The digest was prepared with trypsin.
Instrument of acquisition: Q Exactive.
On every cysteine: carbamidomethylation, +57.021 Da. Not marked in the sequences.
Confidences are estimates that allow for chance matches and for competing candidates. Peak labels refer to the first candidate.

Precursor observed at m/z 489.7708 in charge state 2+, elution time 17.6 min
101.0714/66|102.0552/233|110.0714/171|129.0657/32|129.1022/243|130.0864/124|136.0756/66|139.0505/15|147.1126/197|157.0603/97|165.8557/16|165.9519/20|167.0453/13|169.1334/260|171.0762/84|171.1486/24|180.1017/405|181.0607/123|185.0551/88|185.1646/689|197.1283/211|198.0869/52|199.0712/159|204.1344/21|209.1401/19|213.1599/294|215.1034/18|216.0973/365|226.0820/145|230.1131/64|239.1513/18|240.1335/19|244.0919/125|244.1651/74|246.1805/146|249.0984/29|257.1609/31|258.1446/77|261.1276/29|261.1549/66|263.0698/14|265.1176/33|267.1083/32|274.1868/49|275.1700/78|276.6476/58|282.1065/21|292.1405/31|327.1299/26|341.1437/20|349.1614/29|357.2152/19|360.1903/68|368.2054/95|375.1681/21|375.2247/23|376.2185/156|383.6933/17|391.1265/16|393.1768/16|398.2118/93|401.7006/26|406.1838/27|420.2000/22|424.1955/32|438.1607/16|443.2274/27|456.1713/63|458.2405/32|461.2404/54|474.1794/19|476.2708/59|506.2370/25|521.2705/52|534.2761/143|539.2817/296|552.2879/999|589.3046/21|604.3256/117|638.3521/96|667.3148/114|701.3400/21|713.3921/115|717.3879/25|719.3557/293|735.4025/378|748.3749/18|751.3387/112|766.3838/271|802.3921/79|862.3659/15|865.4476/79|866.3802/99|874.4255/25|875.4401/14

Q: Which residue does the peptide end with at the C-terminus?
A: Lysine, symbol K.

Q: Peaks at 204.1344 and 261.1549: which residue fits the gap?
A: The residue matching the gap of 57.0205 is glycine (G), residue mass 57.0215.

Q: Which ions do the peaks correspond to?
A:
m/z 147.11: y1 +K
m/z 204.13: y2 +G
m/z 261.15: y3 +G
m/z 398.21: y4 +H
m/z 552.29: y6 +PG
m/z 276.65: y6^2
m/z 667.31: y7 +D
m/z 766.38: y8 +V
m/z 383.69: y8^2
m/z 865.45: y9 +V
m/z 213.16: b2 +IV
m/z 129.10: y1-H2O
m/z 130.09: y1-NH3
m/z 748.37: y8-H2O
m/z 185.16: a2
m/z 292.14: int PGH
m/z 349.16: int PGHG
m/z 406.18: int PGHGG
m/z 110.07: immonium H

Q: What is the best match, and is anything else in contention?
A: IVVDPGHGGK (confident)

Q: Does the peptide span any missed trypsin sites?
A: No, none.

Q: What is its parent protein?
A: SH3 domain-containing protein (PV946_03305, A0AAP3YCK4), residues 347 to 356 (other genes whose proteins hold it: 1).

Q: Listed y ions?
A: y1, y2, y3, y4, y6, y7, y8 and y9.

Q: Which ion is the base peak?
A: m/z 552.2879 is labelled y6, which refers to the last 6 residues (PGHGGK), charge 1+.